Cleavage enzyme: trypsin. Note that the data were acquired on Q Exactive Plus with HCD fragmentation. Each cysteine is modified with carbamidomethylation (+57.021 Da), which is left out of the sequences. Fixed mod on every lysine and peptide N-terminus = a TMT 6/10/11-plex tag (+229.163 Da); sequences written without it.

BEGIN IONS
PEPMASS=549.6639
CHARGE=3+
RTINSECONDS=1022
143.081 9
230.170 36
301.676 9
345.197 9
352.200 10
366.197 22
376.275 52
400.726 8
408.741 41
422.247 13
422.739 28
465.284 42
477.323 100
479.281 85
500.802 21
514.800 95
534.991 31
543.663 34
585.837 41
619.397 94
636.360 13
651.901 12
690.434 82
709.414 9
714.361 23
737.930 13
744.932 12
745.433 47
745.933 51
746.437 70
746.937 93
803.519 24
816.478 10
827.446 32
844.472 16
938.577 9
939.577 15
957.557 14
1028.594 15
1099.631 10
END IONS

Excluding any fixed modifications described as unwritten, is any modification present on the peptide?
No, nothing to report.

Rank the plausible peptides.
DRETILAAATK [0.99]

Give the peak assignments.
477.323 y2; 514.800 b7^2; 619.397 y4; 479.281 b6^2; 690.434 y5; 376.275 y1; 585.837 b9^2; 230.170 whole tag; 543.663 precursor-H2O^3; 827.446 b5-NH3; 422.739 b5^2; 803.519 y6; 714.361 b4-NH3; 366.197 b4^2; 844.472 b5; 1028.594 b7; 957.557 b6; 636.360 b10^2; 651.901 y10^2; 816.478 a5; 1099.631 b8; 143.081 internal AA; 345.197 b1

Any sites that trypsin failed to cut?
1, namely after R2.

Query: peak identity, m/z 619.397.
Peak m/z 619.397 -> y4: the last 4 residues (AATK), charge 1+.

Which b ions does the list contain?
b1, b4, b5, b6, b7, b8, b9 and b10.

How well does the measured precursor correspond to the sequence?
Theory gives m/z 549.6662; the error is then -4.2 ppm.